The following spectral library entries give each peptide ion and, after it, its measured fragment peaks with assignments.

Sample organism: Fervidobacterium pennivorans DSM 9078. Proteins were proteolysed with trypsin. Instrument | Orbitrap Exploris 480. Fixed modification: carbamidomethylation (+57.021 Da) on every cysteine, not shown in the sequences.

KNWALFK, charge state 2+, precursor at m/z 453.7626
129.102; 100 <y1-H2O>
120.081; 51 <F immonium>
147.113; 43 <y1>
130.086; 31 <y1-NH3>
778.423; 25 <y6>
136.076; 25
199.180; 24
294.181; 22 <y2>
372.166; 21 <internal-NWA>
175.119; 21
535.228; 17
630.357; 16
793.429; 16
680.325; 16
301.129; 15
250.118; 13
664.389; 13 <y5>
791.415; 12
406.187; 11
528.278; 11
226.118; 11 <b2-NH3>
478.302; 11 <y4>
659.318; 10
143.117; 10
215.139; 10
407.266; 10 <y3>
517.274; 10
223.108; 9
445.184; 9
613.345; 9 <b5>
327.145; 8
551.282; 8
631.333; 8
171.113; 8
483.235; 7 <b4-NH3>
275.172; 7
597.333; 7
269.092; 7
187.144; 7
227.175; 6
445.252; 6 <prec-NH3^2>
243.137; 6
485.249; 6 <internal-NWAL>
690.368; 6
402.245; 6
662.304; 6
500.263; 6 <b4>
596.320; 6 <b5-NH3>
134.045; 5
396.676; 5
374.136; 5
371.210; 5 <internal-WAL>
276.171; 5 <y2-H2O>
226.545; 5
251.100; 5
246.155; 5
761.404; 5 <y6-NH3>
343.234; 5
148.061; 4
257.162; 4
803.408; 4
347.230; 4
130.065; 4
258.116; 4
ID confidence: near certain

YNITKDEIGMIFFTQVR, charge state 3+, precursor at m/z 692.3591
797.430; 100 <y6>
650.361; 59 <y5>
120.081; 52 <F immonium>
503.293; 36 <y4>
300.155; 35 <internal-EIG>
971.504; 32
244.165; 30
1084.589; 30
136.076; 29 <Y immonium>
228.134; 23 <internal-NI>
910.514; 22 <y7>
226.562; 22
278.113; 20 <b2>
1034.515; 19 <b9>
1165.552; 19 <b10>
187.071; 17
672.358; 15
1098.572; 13 <y9>
175.119; 13 <y1>
1155.615; 13
856.478; 12
129.102; 12
1042.532; 11
413.238; 11
559.268; 10
267.150; 9 <internal-FF-CO>
943.458; 9
402.246; 9 <y3>
233.164; 8
785.441; 8
1175.628; 7
599.300; 7
159.076; 7
775.371; 7
185.128; 6
1041.526; 6
233.093; 6
864.410; 6 <b7>
157.133; 6
956.512; 6 <y16^2>
674.328; 6
942.461; 6 <b16-NH3^2>
274.187; 6 <y2>
169.097; 6
272.161; 5
918.528; 5
1047.563; 5
780.410; 5 <y6-NH3>
217.136; 5
841.433; 5
295.145; 5 <internal-FF>
341.220; 5
735.371; 4 <b6>
199.181; 4
226.530; 4
977.493; 4 <b8>
543.275; 4
183.149; 4
828.434; 4
390.212; 4 <y6-H2O^2>
888.451; 4
1017.494; 4 <b9-NH3>
391.199; 4 <b3>
1100.586; 4
ID confidence: near certain

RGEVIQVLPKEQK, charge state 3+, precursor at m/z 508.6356
444.226; 100
129.102; 61 <y1-H2O>
226.552; 44
629.361; 43 <y5>
175.119; 39
683.385; 29 <b6>
147.113; 26 <y1>
159.092; 25
442.242; 24 <b4>
555.326; 24 <b5>
782.455; 22 <b7>
120.081; 21
209.103; 15
271.178; 15
130.086; 10 <y1-NH3>
646.349; 10
491.259; 9
754.457; 9 <a7>
742.450; 8 <y6>
210.026; 8
426.212; 8
315.184; 8 <y5^2>
226.155; 8
185.129; 7
136.076; 7
517.309; 7
895.533; 7 <b8>
490.216; 7
793.415; 6
158.093; 6
538.258; 6
221.092; 6
417.206; 6
841.514; 5 <y7>
343.170; 5 <b3>
342.197; 5 <b6^2>
355.198; 5 <internal-PKE>
181.109; 5
258.143; 5 <y2-NH3>
333.192; 5 <b6-H2O^2>
802.455; 5
439.198; 5
404.218; 4 <y3>
559.156; 4
902.455; 4
520.255; 4
278.166; 4 <b5^2>
334.175; 4
288.205; 4
502.577; 4
280.110; 4
334.122; 4
344.109; 4
414.245; 4 <a4>
216.099; 4
275.172; 4 <y2>
129.066; 4
249.123; 3
574.969; 3
275.208; 3
185.094; 3
882.458; 3
931.471; 3
554.354; 3
ID confidence: near certain